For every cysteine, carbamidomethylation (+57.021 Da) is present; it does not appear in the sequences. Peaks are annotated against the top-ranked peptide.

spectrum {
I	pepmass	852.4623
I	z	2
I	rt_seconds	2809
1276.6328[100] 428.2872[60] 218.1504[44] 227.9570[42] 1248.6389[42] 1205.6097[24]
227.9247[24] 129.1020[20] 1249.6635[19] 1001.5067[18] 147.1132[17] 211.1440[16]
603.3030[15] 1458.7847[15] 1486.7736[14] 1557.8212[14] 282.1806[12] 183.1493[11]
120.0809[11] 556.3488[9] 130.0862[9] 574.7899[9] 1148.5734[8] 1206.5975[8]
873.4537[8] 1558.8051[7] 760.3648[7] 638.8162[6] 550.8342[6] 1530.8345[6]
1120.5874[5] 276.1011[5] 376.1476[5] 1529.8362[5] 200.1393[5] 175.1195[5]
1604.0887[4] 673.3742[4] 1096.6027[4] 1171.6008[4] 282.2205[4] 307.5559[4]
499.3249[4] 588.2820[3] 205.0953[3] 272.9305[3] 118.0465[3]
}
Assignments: 147.1132 [y1], 218.1504 [y2], 428.2872 [y4], 499.3249 [y5], 556.3488 [y6], 550.8342 [y10^2+], 376.1476 [b3], 760.3648 [b6], 873.4537 [b7], 1001.5067 [b8], 1148.5734 [b9], 574.7899 [b9^2+], 1205.6097 [b10], 603.3030 [b10^2+], 1276.6328 [b11], 638.8162 [b11^2+], 1486.7736 [b13], 1557.8212 [b14], 129.1020 [y1-H2O], 130.0862 [y1-NH3], 200.1393 [y2-H2O], 1120.5874 [a9], 1248.6389 [a11], 1458.7847 [a13], 183.1493 [PL-CO internal], 211.1440 [PL internal], 282.1806 [APL internal], 120.0809 [immonium F]
Top hit: [Gln->pyro-Glu]-QYTLDRIQFGAPLAK
Confidence: near certain
Modified residues: cyclisation to pyroglutamate on the N-terminus | Elemental formula: C79H122N20O22 | Calculated mass: 1702.9043 Da | Error: +3.4 ppm | Intensity explained: 77% | Cleavages seen: 10 of 14 | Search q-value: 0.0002 | Residues whose order the peaks leave open: Q1-T3, L4-D5, P12-L13

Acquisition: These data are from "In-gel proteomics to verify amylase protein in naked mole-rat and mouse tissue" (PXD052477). Species listed for the study: Mus musculus and Heterocephalus glaber. The sample: extract: in-gel tryptic digest. Digestion: trypsin. Instrument = Orbitrap Exploris 480; fragmentation = HCD.